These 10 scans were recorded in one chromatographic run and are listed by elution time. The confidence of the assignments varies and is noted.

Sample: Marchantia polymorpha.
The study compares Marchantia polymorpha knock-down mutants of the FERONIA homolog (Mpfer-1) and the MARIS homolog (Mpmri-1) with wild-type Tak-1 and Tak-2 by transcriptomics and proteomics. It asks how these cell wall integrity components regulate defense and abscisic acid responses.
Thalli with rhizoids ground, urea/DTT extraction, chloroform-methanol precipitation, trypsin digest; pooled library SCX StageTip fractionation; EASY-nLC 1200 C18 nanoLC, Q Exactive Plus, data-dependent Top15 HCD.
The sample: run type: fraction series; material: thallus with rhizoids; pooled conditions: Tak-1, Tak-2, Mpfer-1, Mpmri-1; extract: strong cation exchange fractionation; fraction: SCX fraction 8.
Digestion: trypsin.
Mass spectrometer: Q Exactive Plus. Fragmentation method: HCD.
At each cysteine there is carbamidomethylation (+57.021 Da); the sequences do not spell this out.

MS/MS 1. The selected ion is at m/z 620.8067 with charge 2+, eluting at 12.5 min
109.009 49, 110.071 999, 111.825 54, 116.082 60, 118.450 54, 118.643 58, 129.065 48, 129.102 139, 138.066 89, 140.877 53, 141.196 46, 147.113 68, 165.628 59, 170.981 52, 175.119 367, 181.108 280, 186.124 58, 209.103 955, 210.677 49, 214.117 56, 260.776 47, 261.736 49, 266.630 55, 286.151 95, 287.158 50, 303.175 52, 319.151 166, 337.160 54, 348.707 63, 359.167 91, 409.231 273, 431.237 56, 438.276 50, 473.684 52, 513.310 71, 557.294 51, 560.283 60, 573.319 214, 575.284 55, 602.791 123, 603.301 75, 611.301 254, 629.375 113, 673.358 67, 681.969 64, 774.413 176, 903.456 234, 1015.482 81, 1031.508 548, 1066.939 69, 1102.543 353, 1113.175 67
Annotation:
imm(H)	110.071
y1	175.119
a2	181.108
b2	209.103
y2-NH3	286.151
y2	303.175
b3-H2O	319.151
b3	337.160
y3	431.237
y4	560.283
p-H2O++	611.301
y5	673.358
y6	774.413
y7	903.456
y8	1031.508
y9	1102.543
Hits: {"HAQETLEQQR with an M+1 precursor": "99%"}

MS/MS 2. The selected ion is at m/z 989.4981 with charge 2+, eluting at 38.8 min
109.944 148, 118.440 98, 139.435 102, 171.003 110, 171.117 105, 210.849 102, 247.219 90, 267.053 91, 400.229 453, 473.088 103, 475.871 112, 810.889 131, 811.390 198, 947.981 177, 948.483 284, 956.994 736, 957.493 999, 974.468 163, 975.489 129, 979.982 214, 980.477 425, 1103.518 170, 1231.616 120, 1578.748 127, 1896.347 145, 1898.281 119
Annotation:
y4	400.229
y14++	810.889
y14++ iso1	811.390
p-CH4SO++	956.994
p-CH4SO++ iso1	957.493
y9	974.468
p-H2O++	979.982
p-NH3++	980.477
y10	1103.518
Hits: {"EKVM(ox)IEKENNFAQPGAR with an M+1 precursor": "90%"}

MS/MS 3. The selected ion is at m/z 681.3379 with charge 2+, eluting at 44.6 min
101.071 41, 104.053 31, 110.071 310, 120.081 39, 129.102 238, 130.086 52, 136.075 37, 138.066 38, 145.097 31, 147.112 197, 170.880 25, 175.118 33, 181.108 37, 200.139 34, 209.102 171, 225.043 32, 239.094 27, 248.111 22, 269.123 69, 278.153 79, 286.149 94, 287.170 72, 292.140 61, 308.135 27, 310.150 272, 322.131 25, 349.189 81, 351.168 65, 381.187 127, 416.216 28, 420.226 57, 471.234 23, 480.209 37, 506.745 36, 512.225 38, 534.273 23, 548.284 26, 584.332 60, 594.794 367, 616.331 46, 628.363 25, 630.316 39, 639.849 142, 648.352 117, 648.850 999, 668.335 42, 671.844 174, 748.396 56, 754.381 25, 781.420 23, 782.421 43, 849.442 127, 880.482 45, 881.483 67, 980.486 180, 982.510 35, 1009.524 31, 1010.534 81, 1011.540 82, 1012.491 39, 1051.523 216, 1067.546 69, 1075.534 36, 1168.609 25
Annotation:
imm(Q)	101.071
imm(M)	104.053
imm(H)	110.071
y1-H2O	129.102
y1-NH3	130.086
a2	145.097
y1	147.112
internal-AH-CO	181.108
internal-AH	209.102
y2	278.153
b3-H2O	292.140
b3	310.150
y3	349.189
b4	381.187
y4	420.226
b10++	506.745
b5	512.225
y5	548.284
y11++	594.794
y12++	630.316
y7	748.396
y8	849.442
y9	980.486
b10	1012.491
y10	1051.523
Hits: {"TAHAMTSLQAAMK with an M+1 precursor": "99%"}
Taxon: Marchantia polymorpha

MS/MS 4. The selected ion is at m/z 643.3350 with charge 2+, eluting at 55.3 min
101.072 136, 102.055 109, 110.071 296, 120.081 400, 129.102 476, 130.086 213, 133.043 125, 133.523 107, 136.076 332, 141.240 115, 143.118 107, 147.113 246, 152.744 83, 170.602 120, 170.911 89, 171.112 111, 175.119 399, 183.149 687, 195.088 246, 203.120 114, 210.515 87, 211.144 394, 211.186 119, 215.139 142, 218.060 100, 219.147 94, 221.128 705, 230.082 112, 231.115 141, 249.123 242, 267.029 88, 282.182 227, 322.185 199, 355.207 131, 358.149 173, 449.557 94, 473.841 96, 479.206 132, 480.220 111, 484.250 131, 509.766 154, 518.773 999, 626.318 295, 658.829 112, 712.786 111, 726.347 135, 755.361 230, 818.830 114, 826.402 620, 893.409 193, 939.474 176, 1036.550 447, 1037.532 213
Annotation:
imm(E)	102.055
imm(H)	110.071
imm(F)	120.081
y1-H2O	129.102
y1-NH3	130.086
y1	147.113
internal-PL-CO	183.149
internal-PL	211.144
a2	221.128
b2-H2O	231.115
b2	249.123
internal-PLA	282.182
y3	355.207
y4	484.250
y10-H2O++	509.766
y10++	518.773
y6	626.318
y7	755.361
y8	826.402
y9	939.474
y10	1036.550
Hits: {"TFPLAEAAEAHK with an M+1 precursor": "99%"}

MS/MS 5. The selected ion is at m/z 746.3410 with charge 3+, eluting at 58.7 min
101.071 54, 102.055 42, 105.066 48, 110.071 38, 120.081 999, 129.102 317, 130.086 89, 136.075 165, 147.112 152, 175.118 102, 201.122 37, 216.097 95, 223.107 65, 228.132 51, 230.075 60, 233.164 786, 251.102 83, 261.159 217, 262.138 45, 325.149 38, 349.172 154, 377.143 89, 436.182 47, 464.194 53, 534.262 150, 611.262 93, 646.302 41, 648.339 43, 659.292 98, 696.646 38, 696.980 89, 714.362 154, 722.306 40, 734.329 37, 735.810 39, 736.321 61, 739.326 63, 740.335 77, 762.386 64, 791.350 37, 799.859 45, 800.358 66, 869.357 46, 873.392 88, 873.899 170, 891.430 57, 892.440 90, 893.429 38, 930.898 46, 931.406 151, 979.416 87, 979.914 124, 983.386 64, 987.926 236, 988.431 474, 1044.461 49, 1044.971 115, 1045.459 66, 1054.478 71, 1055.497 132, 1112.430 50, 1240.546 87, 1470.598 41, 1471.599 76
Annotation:
imm(Q)	101.071
imm(E)	102.055
imm(F)	120.081
y1-H2O	129.102
y1-NH3	130.086
y1	147.112
internal-LN	228.132
internal-ND	230.075
a2	233.164
b2	261.159
y2	262.138
y3	349.172
internal-NDF	377.143
y4	464.194
y5	611.262
y17+++	696.646
y17+++ iso1	696.980
y6-NH3	722.306
y12++	735.810
y6	739.326
b12-NH3++	740.335
y13-NH3++	791.350
y13++	799.859
y13++ iso1	800.358
y14++	873.392
y14++ iso1	873.899
y15++	930.898
y15++ iso1	931.406
y16-NH3++	979.416
y16-NH3++ iso1	979.914
y8	983.386
y16++	987.926
y16++ iso1	988.431
y17++	1044.461
y17++ iso1	1044.971
y9	1112.430
y10	1240.546
y12	1470.598
y12 iso1	1471.599
Hits: {"FLNDFKTEKEDEQFDSDK with an M+2 precursor": "90%", "FLN(deam)DFKTEKEDEQFDSDK with an M+1 precursor": "5%"}
A deamidated peptide is hard to tell from a heavier isotope of the unmodified one.
Taxon: Marchantia polymorpha

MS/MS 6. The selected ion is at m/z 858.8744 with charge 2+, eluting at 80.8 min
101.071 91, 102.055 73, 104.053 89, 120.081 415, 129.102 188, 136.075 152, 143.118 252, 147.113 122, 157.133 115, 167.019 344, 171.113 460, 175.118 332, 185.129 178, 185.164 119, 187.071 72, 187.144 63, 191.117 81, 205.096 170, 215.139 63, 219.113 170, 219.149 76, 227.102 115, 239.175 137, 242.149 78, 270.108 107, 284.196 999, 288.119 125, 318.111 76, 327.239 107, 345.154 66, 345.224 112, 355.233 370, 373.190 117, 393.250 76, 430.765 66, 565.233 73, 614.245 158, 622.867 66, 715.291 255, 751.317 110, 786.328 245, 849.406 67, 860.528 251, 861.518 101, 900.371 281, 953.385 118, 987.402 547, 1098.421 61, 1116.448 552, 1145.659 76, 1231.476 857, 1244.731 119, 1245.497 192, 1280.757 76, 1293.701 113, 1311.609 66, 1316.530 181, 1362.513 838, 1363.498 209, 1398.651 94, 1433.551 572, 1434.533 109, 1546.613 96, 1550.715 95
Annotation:
imm(E)	102.055
imm(Y)	136.075
y1	175.118
b2	187.071
b3-H2O	270.108
b3	288.119
y4	565.233
y8-H2O++	614.245
y5	751.317
y6	953.385
y7	1116.448
y8	1245.497
y9	1316.530
Hits: {"GETLAEYW(ox)WCTER": "40%"}

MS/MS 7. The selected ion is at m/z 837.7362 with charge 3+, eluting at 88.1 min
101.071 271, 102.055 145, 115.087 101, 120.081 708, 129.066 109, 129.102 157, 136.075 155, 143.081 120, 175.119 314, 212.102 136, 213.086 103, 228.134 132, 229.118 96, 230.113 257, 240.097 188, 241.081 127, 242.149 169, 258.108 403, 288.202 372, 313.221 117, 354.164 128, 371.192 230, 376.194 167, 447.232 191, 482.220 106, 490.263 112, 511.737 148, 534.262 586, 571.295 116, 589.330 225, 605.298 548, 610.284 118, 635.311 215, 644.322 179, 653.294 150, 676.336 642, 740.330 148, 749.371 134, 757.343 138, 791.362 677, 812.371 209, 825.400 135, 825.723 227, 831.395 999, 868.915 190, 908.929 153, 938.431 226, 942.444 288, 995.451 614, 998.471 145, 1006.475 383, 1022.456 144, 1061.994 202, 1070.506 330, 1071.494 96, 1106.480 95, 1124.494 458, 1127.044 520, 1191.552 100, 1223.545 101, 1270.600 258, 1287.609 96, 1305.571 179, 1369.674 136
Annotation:
a1	101.071
imm(E)	102.055
internal-AA-CO	115.087
imm(F)	120.081
internal-AA	143.081
y1	175.119
internal-EV	229.118
a2	230.113
b2-H2O	240.097
b2-NH3	241.081
internal-LQ	242.149
b2	258.108
b3-NH3	354.164
b3	371.192
y3	376.194
y4	447.232
b4-NH3	482.220
y5	534.262
y6	605.298
b5-NH3	610.284
b10-H2O++	635.311
b10++	644.322
y7	676.336
b12-H2O++	749.371
b6-NH3	757.343
y8	791.362
y15++	812.371
p-H2O+++	831.395
y16++	868.915
b15-H2O++	908.929
y9	938.431
y17++	942.444
y10	995.451
y18++	1006.475
y19-NH3++	1061.994
y19++	1070.506
y11-H2O	1106.480
y11	1124.494
y20++	1127.044
b10-NH3	1270.600
b11-NH3	1369.674
Hits: {"QELQQFLRDEVEGFDAASASNR with an M+1 precursor": "99%"}

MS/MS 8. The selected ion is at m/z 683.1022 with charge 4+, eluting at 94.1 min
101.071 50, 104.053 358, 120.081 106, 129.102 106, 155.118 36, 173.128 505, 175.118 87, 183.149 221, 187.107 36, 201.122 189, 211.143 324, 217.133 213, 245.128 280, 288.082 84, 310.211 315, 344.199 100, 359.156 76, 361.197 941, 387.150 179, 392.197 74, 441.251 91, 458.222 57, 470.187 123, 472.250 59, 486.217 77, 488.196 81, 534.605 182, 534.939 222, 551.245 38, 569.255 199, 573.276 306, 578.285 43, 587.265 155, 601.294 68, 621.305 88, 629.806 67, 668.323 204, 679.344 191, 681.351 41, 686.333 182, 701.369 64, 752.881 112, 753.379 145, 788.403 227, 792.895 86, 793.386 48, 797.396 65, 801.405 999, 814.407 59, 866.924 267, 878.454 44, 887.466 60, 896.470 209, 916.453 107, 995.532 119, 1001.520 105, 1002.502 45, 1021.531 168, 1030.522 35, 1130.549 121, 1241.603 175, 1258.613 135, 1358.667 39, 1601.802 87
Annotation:
imm(Q)	101.071
imm(M)	104.053
imm(F)	120.081
a2	173.128
y1	175.118
internal-PL-CO	183.149
internal-VS	187.107
b2	201.122
internal-PL	211.143
internal-PF-CO	217.133
internal-PF	245.128
internal-GDD	288.082
internal-VPL	310.211
internal-LVM	344.199
y2	361.197
internal-VGDD	387.150
internal-PLVM	441.251
b5-H2O	470.187
internal-PFVQ	472.250
b5	488.196
y13+++	534.605
y13+++ iso1	534.939
b6-H2O	569.255
y4	573.276
y14+++	578.285
b6	587.265
internal-PFVQE	601.294
y10++	629.806
b7-H2O	668.323
y11++	679.344
y17+++	681.351
b7	686.333
y5	701.369
y12++	752.881
y12++ iso1	753.379
y6	788.403
y13-NH3++	792.895
y13++	801.405
y14++	866.924
b9-H2O	878.454
y7	887.466
b9	896.470
y15++	916.453
b10	995.532
y8	1001.520
y17++	1021.531
y9	1130.549
y10	1258.613
y13	1601.802
Hits: {"TVGDDVVPLVMPFVQENVSKPDWR with an M+2 precursor": "99%"}
Taxon: Marchantia polymorpha

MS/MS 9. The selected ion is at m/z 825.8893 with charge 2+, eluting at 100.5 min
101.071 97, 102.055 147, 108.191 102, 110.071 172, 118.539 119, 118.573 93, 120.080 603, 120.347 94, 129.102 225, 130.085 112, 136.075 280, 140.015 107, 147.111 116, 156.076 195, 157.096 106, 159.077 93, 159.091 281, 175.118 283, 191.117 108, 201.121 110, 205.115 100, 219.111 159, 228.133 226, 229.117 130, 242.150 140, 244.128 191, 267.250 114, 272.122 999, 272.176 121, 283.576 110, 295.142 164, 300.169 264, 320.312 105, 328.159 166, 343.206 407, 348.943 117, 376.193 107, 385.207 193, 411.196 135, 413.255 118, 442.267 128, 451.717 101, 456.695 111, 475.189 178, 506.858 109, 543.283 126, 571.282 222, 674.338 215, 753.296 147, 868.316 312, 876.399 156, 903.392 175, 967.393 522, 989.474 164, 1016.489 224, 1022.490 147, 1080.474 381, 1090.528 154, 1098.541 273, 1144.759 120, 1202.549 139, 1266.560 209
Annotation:
imm(H)	110.071
imm(F)	120.080
internal-GV-CO	129.102
y1	156.076
internal-GV	157.096
imm(W)	159.091
a3	244.128
b3	272.122
internal-LW	300.169
y3	328.159
b4	385.207
y4-CH4SO	411.196
y4	475.189
b5	571.282
y6	753.296
y7	868.316
y8-CH4SO	903.392
y8	967.393
y9	1080.474
y10-CH4SO	1202.549
y10	1266.560
Hits: {"DGVLWLVDMFM(ox)TAH": "90%", "DGVLWLVDM(ox)FMTAH": "5%"}
The doubt is over which residue is modified.
Taxon: Marchantia polymorpha

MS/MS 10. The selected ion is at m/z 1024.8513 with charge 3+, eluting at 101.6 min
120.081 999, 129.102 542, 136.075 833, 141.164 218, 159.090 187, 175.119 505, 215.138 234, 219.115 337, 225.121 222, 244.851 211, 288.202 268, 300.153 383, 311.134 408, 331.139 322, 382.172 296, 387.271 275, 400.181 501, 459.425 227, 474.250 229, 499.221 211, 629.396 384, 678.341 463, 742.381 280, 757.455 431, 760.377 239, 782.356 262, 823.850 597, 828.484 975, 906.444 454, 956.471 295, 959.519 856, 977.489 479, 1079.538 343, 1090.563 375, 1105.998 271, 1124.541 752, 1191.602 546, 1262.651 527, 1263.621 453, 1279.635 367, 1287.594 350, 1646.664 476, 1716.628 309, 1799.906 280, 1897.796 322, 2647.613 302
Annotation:
imm(F)	120.081
y1	175.119
y2	288.202
internal-MAQ	331.139
y3	387.271
internal-NDLG	400.181
y5	629.396
y6	757.455
y7	828.484
y8	959.519
y9	1090.563
y10	1191.602
y11	1262.651
Hits: {"DENDLGPLHPFTAGVFVATMMAQIEVLR with an M+1 precursor": "90%"}